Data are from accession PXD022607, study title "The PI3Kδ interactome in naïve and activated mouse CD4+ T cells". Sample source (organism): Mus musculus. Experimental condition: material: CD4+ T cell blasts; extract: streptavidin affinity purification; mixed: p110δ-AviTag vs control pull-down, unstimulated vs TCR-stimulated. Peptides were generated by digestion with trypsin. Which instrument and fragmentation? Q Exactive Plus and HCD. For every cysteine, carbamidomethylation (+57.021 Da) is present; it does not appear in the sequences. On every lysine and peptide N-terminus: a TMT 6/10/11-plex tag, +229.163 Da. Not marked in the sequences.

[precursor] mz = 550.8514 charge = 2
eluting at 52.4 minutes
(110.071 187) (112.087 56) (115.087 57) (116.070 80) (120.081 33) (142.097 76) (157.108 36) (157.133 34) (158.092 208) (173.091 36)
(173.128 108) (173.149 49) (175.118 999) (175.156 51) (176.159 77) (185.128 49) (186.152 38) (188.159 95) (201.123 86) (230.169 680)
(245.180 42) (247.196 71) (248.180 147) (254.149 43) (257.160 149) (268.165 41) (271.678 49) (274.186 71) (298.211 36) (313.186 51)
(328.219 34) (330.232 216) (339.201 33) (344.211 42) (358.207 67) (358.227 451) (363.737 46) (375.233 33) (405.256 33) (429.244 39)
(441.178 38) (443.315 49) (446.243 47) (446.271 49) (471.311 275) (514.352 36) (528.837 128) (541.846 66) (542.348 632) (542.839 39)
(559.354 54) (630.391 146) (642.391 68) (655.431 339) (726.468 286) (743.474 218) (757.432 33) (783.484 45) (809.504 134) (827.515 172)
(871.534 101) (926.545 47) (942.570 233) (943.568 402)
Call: QLAIATVR (99%)
Modified residues: only the fixed ones
Molecular formula: C46[13C]4H90N13[15N]O13
Monoisotopic mass: 1099.6916 Da
Error: -3.1 ppm
Residues the ladder does not order: none
Marked peaks: 175.118 is y1 +R; 274.186 is y2 +V; 375.233 is y3 +T; 446.271 is y4 +A; 559.354 is y5 +I; 630.391 is y6 +A; 743.474 is y7 +L; 358.227 is b1 +Q; 471.311 is b2 +L; 542.348 is b3 +A; 655.431 is b4 +I; 726.468 is b5 +A; 827.515 is b6 +T; 157.108 is y1-H2O; 158.092 is y1-NH3; 257.160 is y2-NH3; 358.207 is y3-NH3; 429.244 is y4-NH3; 809.504 is b6-H2O; 330.232 is a1; 443.315 is a2; 514.352 is a3; 541.846 is precursor-H2O 2+; 157.133 is int(LA-CO); 173.091 is int(AT); 173.128 is int(TV-CO); 185.128 is int(LA); 201.123 is int(TV); 298.211 is int(LAI); 112.087 is immonium R-NH3; 230.169 is tag ion